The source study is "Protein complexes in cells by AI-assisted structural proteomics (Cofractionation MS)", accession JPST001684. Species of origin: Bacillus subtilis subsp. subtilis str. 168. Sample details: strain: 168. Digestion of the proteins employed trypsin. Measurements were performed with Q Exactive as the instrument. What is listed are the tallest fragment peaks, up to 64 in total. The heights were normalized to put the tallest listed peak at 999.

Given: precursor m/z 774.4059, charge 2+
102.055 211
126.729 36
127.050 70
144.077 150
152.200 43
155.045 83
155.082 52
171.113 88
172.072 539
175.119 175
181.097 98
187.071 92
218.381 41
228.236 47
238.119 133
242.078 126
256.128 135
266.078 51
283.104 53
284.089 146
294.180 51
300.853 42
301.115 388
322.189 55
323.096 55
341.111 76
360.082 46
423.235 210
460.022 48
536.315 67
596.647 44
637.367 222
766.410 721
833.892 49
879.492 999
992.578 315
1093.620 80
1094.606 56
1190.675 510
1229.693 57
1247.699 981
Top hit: NGEGPTLIETLTFR
Certainty: 99%
Close rivals: none
Mods: none
Formula: C68H110N18O23
Monoisotopic mass: 1546.7991 Da
Share of listed intensity explained: 87%
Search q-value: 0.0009
From protein: Pyruvate dehydrogenase E1 component subunit alpha (pdhA, P21881)
Location: 257-270
Taxon: Bacillus subtilis
Measured neutral mass: 1546.797 Da
Stretches of unproven order: N1-G2
Interpreted peaks:
| m/z | ion |
|---|---|
| 879.492 | y7 |
| 1247.699 | y11 |
| 766.410 | y6 |
| 172.072 | b2 |
| 1190.675 | y10 |
| 301.115 | b3 |
| 992.578 | y8 |
| 637.367 | y5 |
| 102.055 | imm(E) |
| 423.235 | y3 |
| 175.119 | y1 |
| 144.077 | a2 |
| 284.089 | b3-NH3 |
| 256.128 | GPT internal |
| 238.119 | GPT-H2O internal |
| 187.071 | GE internal |
| 155.045 | b2-NH3 |
| 1093.620 | y9 |
| 341.111 | b4-NH3 |
| 536.315 | y4 |
| 1229.693 | y11-H2O |
| 322.189 | y2 |
| 283.104 | b3-H2O |
| 155.082 | GP internal |